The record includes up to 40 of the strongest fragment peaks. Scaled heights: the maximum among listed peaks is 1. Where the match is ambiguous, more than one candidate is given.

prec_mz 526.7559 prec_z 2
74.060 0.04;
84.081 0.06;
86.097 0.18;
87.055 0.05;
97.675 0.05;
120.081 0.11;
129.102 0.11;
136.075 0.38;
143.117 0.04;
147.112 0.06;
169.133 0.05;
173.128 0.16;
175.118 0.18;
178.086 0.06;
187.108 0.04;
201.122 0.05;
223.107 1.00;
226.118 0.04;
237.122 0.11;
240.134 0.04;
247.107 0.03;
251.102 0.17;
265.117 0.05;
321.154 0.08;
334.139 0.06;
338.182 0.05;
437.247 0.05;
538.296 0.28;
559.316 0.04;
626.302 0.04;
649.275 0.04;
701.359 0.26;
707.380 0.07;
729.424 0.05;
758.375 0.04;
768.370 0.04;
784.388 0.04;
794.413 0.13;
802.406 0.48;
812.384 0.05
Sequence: SYTYTVYR
How sure: confident
Modifications: none; Calculated mass: 1051.4975 Da; Bond coverage: 6 of 7; Observed mass: 1051.497 Da; Peptide ends: one end was not made by the enzyme; Residues the ladder does not order: S1-Y2
Annotated peaks: imm. T = 74.060; imm. Y = 136.075; internal-TV-CO = 173.128; y1 = 175.118; internal-TV = 201.122; a2 = 223.107; internal-YT-CO = 237.122; internal-YT-H2O = 247.107; b2 = 251.102; internal-YT = 265.117; y2-NH3 = 321.154; b3-H2O = 334.139; y2 = 338.182; y3 = 437.247; y4 = 538.296; y5 = 701.359; y6-H2O = 784.388; y6 = 802.406

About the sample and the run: Cleaved with trypsin. Spectra were recorded on Q Exactive Plus using HCD fragmentation.